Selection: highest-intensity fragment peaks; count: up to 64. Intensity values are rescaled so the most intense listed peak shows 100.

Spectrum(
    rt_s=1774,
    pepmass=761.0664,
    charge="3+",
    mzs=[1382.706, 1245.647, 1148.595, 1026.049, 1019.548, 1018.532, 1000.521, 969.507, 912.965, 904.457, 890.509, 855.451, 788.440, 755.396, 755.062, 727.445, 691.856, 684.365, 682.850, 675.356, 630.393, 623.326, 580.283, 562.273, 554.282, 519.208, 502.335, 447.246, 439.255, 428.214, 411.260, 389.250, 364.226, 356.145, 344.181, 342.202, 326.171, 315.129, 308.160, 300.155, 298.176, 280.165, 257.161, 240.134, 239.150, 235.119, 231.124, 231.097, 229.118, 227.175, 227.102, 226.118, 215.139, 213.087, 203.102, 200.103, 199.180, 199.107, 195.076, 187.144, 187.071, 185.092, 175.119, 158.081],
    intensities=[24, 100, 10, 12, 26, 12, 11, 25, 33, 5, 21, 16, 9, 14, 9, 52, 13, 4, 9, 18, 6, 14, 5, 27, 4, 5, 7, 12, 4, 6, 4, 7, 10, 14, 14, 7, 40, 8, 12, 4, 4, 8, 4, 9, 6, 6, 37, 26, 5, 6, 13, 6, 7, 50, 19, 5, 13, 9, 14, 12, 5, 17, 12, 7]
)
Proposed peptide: ETLLDAQKHPEEYPQLTIR (0.99)
Elemental formula: C101H161N27O33
Calculated monoisotopic mass: 2280.1750 Da
Mass error: +1.0 ppm
Cleavages seen: 14 of 18
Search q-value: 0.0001
Protein match: Formate acetyltransferase (pflB, C7G8N9)
Location: 717-735
Observed mass: 2280.177 Da
Residues the ladder does not order: E1-T2, A6-K8, T17-I18
Fragment matches: 1245.647 = y10, 727.445 = y6, 213.087 = b2-H2O, 326.171 = b3-H2O, 912.965 = y15++, 231.097 = b2, 1019.548 = y8, 969.507 = y16++, 1382.706 = y11, 890.509 = y7, 203.102 = a2, 855.451 = y14++, 755.396 = p-NH3+++, 344.181 = b3, 623.326 = y10++, 356.145 = internal PEE, 199.180 = internal LL-CO, 691.856 = y11++, 227.102 = internal PE, 175.119 = y1, 1018.532 = b9-H2O, 187.144 = internal TL-CO, 1026.049 = y17++, 364.226 = y6++, 1148.595 = y9, 682.850 = y11-H2O++, 755.062 = p-H2O+++, 199.107 = internal PE-CO, 315.129 = internal DAQ, 215.139 = internal TL, 342.202 = internal LLD, 389.250 = y3, 502.335 = y4, 227.175 = internal LL, 226.118 = internal PQ, 235.119 = internal HP, 428.214 = internal LDAQ, 630.393 = y5, 904.457 = y15-NH3++, 229.118 = internal LD, 519.208 = internal PEEY, 187.071 = internal DA, 200.103 = internal AQ, 684.365 = y17+++, 439.255 = b4-H2O, 554.282 = b5-H2O, 300.155 = internal LDA, 257.161 = internal QK

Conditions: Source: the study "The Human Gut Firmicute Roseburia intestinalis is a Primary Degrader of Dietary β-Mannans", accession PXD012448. The origin of the sample is Roseburia intestinalis L1-82. Mid-exponential cultures; bead-beating lysis, TCA precipitation, SDS-PAGE cut into five slices, in-gel tryptic digestion, C18 ZipTip desalting; nanoLC-MS/MS on Q Exactive; MaxQuant label-free quantification. Sample conditions: strain: L1-82; genome: PRJNA30005; medium: YCFA with 0.5% glucose; time: mid-exponential phase. The digestion used trypsin. The spectra come from Q Exactive, and fragmentation was by HCD.